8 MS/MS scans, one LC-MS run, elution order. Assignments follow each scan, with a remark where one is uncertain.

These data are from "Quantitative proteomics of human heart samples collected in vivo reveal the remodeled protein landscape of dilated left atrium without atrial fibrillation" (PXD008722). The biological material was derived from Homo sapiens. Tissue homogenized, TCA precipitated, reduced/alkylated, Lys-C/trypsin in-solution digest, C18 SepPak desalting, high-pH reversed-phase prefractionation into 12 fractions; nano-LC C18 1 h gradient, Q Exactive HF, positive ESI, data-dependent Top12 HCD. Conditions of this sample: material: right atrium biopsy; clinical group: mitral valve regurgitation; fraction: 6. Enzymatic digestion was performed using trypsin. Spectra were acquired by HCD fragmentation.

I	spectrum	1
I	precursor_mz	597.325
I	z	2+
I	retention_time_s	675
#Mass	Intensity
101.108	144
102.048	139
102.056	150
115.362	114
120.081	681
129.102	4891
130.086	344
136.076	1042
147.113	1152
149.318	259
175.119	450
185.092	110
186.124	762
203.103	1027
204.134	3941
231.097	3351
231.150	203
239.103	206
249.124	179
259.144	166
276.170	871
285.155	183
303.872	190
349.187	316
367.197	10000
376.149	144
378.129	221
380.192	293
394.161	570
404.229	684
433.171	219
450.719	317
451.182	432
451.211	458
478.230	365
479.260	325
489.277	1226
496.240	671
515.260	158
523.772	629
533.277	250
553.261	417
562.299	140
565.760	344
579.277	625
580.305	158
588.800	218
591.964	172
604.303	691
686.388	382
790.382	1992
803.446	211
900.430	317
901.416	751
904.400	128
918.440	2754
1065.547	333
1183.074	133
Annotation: y1 (147.113) | y6 (803.446) | y8 (1065.547) | y8²⁺ (533.277) | b2 (276.170) | b4 (478.230) | y1-H2O (129.102) | y1-NH3 (130.086) | b2-NH3 (259.144) | a1 (101.108) | immonium F (120.081) | immonium Y (136.076)
Matches:
1. KFN(+0.98)SYIHRK 0.70

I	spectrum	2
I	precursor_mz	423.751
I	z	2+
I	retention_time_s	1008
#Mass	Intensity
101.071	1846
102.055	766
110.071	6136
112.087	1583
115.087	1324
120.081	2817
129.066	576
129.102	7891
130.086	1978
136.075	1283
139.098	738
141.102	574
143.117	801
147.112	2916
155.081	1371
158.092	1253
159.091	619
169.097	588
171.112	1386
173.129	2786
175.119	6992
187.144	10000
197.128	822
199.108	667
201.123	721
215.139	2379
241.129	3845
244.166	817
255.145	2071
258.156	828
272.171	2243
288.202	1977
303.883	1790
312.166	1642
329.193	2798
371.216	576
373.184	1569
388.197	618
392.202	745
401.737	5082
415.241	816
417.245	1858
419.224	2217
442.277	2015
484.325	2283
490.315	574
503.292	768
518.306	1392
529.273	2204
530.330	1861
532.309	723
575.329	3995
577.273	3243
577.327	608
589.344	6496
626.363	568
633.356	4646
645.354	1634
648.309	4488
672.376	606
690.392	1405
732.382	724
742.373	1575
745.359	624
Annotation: y1 (175.119) | y2 (272.171) | y3 (329.193) | y4 (442.277) | y5 (589.344) | b2 (258.156) | b4 (518.306) | b5 (575.329) | b6 (672.376) | y1-NH3 (158.092) | y2-NH3 (255.145) | y3-NH3 (312.166) | b2-NH3 (241.129) | b3-NH3 (388.197) | a4 (490.315) | precursor-NH3²⁺ (415.241) | immonium R-NH3 (112.087) | immonium F (120.081)
Matches:
1. TRFLGPR 0.99
Formula: C38H63N13O9
Cleavages seen: 5 of 6
From protein: Cytochrome b-c1 complex subunit 10 (UQCR11, O14957)
Location: 3-9
Taxon: Homo sapiens

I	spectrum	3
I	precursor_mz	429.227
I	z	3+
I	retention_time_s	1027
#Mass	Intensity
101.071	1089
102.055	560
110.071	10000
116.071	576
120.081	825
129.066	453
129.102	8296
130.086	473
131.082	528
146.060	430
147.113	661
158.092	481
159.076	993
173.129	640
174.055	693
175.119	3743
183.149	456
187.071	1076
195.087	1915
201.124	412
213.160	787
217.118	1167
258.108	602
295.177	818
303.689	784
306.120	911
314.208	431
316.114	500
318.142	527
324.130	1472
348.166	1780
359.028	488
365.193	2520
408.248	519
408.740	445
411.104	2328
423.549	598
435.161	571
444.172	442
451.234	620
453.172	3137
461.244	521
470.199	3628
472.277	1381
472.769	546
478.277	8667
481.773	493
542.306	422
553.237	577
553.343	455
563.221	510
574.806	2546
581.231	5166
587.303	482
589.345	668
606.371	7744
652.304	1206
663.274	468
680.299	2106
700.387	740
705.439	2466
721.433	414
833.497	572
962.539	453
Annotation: y1 (175.119) | y2 (365.193) | y3 (478.277) | y4 (606.371) | y4²⁺ (303.689) | y5 (705.439) | y6 (833.497) | y7 (962.539) | y7²⁺ (481.773) | y9²⁺ (574.806) | b2 (195.087) | b3 (324.130) | b4 (453.172) | b5 (581.231) | b6 (680.299) | b8²⁺ (461.244) | y1-NH3 (158.092) | y2-NH3 (348.166) | y4-NH3 (589.345) | y4-NH3²⁺ (295.177) | y6-NH3²⁺ (408.740) | y7-H2O²⁺ (472.769) | b3-H2O (306.120) | b4-H2O (435.161) | b5-H2O (563.221) | b6-NH3 (663.274) | a5 (553.237) | a6 (652.304) | precursor-NH3³⁺ (423.549) | int GE-CO (159.076) | int GE (187.071) | int EQ (258.108) | int GEE (316.114) | int GEEQ (444.172) | immonium Q (101.071) | immonium E (102.055) | immonium H (110.071)
Matches:
1. HGEEQVKIW(+3.99)R 0.90
Formula: C56H88N18O17
Cleavages seen: 9 of 9
From protein: Phosphoglycerate mutase 2 (PGAM2, P15259)
Location: 107-116
Taxon: Homo sapiens

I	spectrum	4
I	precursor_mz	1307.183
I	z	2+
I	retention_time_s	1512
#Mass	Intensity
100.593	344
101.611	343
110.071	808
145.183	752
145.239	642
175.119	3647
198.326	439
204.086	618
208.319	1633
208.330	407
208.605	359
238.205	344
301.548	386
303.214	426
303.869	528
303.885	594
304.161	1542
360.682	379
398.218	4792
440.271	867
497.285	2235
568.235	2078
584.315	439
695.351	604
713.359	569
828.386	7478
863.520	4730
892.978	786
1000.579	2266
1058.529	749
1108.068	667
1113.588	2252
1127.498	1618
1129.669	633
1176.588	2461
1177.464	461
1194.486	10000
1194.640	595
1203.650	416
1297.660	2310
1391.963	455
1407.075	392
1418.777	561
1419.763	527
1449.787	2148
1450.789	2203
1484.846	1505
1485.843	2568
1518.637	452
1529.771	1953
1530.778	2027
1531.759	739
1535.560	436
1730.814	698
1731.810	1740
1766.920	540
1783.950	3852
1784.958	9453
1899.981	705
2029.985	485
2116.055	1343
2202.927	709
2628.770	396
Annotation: y1 (175.119) | y2 (303.214) | y3 (440.271) | y7 (863.520) | y8 (1000.579) | y12 (1485.843) | y15 (1784.958) | y15²⁺ (892.978) | y16 (1899.981) | y18 (2116.055) | y18²⁺ (1058.529) | y19²⁺ (1108.068) | y20²⁺ (1176.588) | b3 (398.218) | b4 (497.285) | b5 (584.315) | b6 (713.359) | b7 (828.386) | b10 (1127.498) | y15-H2O (1766.920) | b6-H2O (695.351) | b15-H2O (1731.810) | precursor-H2O²⁺ (1297.660) | immonium H (110.071)
Matches:
1. LFHVSEDPSDLN(+0.98)EKHPNLVHKR selected as M+1 0.90
Formula: C115H178N34O36
Cleavages seen: 12 of 21
From protein: Glycogen debranching enzyme (AGL, P35573)
Location: 1338-1359
Taxon: Homo sapiens

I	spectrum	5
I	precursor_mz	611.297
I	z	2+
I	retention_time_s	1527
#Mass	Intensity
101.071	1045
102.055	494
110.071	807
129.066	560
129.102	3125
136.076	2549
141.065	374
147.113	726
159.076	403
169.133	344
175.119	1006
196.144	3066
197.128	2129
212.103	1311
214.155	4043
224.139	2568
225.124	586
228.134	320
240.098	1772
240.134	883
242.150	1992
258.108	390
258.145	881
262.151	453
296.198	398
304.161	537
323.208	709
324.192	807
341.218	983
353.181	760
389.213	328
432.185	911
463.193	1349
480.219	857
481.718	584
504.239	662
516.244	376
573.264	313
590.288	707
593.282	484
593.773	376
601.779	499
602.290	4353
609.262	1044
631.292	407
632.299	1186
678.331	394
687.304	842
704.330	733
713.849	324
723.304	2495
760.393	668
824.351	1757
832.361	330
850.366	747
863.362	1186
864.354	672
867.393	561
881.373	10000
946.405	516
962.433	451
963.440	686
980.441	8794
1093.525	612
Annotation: y1 (175.119) | y2 (262.151) | y3 (480.219) | y4 (609.262) | y5 (723.304) | y6 (824.351) | y7 (881.373) | y8 (980.441) | y9 (1093.525) | b2 (242.150) | b3 (341.218) | y3-NH3 (463.193) | y7-H2O (863.362) | y7-NH3 (864.354) | y7-H2O²⁺ (432.185) | y8-H2O (962.433) | y8-H2O²⁺ (481.718) | b2-H2O (224.139) | b2-NH3 (225.124) | b3-H2O (323.208) | b3-NH3 (324.192) | a1 (101.071) | a2 (214.155) | precursor-H2O²⁺ (602.290) | int GT-H2O (141.065) | int GT (159.076) | int VGT-H2O (240.134) | int VGT (258.145) | immonium E (102.055)
Matches:
1. QLVGTNEW(+31.99)SR 0.90
Formula: C51H80N16O19
Cleavages seen: 9 of 9
From protein: Titin (TTN, Q8WZ42)
Location: 15968-15977
Taxon: Homo sapiens

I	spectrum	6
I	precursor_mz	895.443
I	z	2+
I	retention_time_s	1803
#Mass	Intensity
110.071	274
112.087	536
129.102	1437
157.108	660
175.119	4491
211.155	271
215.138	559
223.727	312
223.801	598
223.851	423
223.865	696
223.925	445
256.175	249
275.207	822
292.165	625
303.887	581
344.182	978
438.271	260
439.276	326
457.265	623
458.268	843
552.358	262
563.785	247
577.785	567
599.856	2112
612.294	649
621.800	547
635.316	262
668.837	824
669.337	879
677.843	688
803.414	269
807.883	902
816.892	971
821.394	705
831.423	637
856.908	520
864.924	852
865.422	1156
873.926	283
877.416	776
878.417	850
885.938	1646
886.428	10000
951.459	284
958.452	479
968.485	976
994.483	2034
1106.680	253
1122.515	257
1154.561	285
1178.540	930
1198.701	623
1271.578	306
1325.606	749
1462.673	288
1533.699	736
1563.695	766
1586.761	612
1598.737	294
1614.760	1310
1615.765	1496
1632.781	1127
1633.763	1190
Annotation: y1 (175.119) | y5 (635.316) | y6 (821.394) | y7 (958.452) | y9 (1178.540) | y10 (1325.606) | y11 (1462.673) | y12 (1533.699) | y13 (1632.781) | y13²⁺ (816.892) | b2 (256.175) | b7 (831.423) | b8 (968.485) | b9 (1154.561) | b9²⁺ (577.785) | b11²⁺ (677.843) | b13 (1614.760) | b13²⁺ (807.883) | y1-H2O (157.108) | b8-NH3 (951.459) | b10-H2O²⁺ (612.294) | b11-H2O²⁺ (668.837) | a13 (1586.761) | precursor-H2O²⁺ (885.938) | precursor-NH3²⁺ (886.428) | immonium H (110.071) | immonium R-NH3 (112.087) | b11-H2O²⁺ isotope (669.337) | b13 isotope (1615.765)
Matches:
1. RVAHFGYHWSLMER selected as M+1 0.99
Formula: C82H117N25O19S
Cleavages seen: 10 of 13
From protein: NADH dehydrogenase [ubiquinone] 1 alpha subcomplex subunit 1 (NDUFA1, O15239)
Location: 37-50
Taxon: Homo sapiens

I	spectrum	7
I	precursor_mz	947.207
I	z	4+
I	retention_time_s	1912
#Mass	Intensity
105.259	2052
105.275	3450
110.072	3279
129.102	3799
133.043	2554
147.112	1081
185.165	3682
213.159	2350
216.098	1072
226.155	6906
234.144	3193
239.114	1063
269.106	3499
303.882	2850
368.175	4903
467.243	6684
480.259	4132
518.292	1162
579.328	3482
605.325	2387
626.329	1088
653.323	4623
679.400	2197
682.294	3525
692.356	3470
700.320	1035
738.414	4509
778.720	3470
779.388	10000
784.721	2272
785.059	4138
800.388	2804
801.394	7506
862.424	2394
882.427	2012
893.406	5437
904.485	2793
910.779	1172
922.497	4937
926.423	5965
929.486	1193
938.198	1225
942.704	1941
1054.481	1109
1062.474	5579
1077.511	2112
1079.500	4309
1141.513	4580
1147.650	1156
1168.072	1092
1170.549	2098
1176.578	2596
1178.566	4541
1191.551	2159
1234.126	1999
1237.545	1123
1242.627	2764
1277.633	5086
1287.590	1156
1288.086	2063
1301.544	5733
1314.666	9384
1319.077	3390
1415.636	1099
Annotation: y1 (147.112) | y2 (234.144) | y5 (518.292) | y6 (605.325) | y7 (692.356) | y8 (779.388) | y9 (926.423) | y10 (1054.481) | y11 (1141.513) | y12 (1301.544) | y25²⁺ (1319.077) | b2 (213.159) | b7 (738.414) | b9 (922.497) | b11 (1147.650) | b26³⁺ (910.779) | y1-H2O (129.102) | y9-CH4SO (862.424) | y11-CH4SO (1077.511) | y12-CH4SO (1237.545) | b9-H2O (904.485) | b23-H2O²⁺ (1176.578) | a2 (185.165) | immonium H (110.072) | immonium C(cam) (133.043)
Matches:
1. IVTHSLSPSPKPFTSSFHGSSSTIC(+57.02)SQM(+15.99)SSSGNLSK selected as M+2 0.90
Formula: C160H255N45O57S2
Cleavages seen: 14 of 35
From protein: Muscular LMNA-interacting protein (MLIP, Q5VWP3)
Location: 368-403
Taxon: Homo sapiens

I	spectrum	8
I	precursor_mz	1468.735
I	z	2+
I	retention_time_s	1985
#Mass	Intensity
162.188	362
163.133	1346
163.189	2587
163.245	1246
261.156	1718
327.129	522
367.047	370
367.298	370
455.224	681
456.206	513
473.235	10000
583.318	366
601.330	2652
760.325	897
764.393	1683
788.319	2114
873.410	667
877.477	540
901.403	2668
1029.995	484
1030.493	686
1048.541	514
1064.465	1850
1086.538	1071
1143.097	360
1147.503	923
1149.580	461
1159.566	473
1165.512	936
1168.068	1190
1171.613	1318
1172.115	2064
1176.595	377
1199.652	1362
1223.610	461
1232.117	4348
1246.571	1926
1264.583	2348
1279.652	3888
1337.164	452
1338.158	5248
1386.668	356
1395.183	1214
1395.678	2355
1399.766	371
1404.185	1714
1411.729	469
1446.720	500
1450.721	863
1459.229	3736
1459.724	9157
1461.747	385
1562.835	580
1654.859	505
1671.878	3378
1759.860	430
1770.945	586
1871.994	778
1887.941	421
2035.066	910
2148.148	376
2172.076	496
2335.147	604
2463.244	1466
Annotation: y2 (261.156) | y4 (473.235) | y5 (601.330) | y6 (764.393) | y7 (877.477) | y9 (1048.541) | y10 (1176.595) | y12 (1461.747) | y14 (1671.878) | y15 (1770.945) | y16 (1871.994) | y17 (2035.066) | y18 (2148.148) | y19²⁺ (1143.097) | y20²⁺ (1171.613) | y22²⁺ (1279.652) | y23²⁺ (1337.164) | b7 (788.319) | b8 (901.403) | b9 (1064.465) | b10 (1165.512) | b11 (1264.583) | b15 (1759.860) | b18²⁺ (1029.995) | b19 (2172.076) | b19²⁺ (1086.538) | b20 (2335.147) | b20²⁺ (1168.068) | b21 (2463.244) | b21²⁺ (1232.117) | b23²⁺ (1338.158) | b24²⁺ (1395.183) | y4-H2O (455.224) | y4-NH3 (456.206) | y10-NH3 (1159.566) | y14-NH3 (1654.859) | b10-H2O (1147.503) | b11-H2O (1246.571) | b21-NH3²⁺ (1223.610) | b24-NH3²⁺ (1386.668) | a7 (760.325) | a8 (873.410) | precursor-H2O²⁺ (1459.229) | precursor-NH3²⁺ (1459.724) | int PN(+0.98)N (327.129) | b18²⁺ isotope (1030.493) | y20²⁺ isotope (1172.115) | b24²⁺ isotope (1395.678)
Matches:
1. YVDSEGHLYTVPIREQGNIYKPN(+0.98)NK selected as M+1 0.90
Formula: C131H199N35O42
Cleavages seen: 18 of 24
From protein: Caveolin-1 (CAV1, Q03135)
Location: 6-30
Taxon: Homo sapiens